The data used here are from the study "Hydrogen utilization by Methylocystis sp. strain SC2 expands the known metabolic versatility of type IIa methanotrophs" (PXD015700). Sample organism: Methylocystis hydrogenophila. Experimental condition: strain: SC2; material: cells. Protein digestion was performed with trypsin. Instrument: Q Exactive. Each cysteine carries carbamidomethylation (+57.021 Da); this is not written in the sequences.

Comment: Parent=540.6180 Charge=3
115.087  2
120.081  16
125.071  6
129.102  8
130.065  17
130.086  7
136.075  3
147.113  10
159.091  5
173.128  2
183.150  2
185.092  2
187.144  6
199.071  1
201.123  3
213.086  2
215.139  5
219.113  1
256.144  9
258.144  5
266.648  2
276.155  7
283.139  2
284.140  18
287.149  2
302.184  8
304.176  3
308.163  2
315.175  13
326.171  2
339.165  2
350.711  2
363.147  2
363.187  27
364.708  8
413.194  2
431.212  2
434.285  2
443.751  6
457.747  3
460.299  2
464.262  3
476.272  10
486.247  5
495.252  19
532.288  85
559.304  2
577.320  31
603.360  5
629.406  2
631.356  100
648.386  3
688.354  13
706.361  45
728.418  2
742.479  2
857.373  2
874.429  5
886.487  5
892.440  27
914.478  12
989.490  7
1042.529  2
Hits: unassigned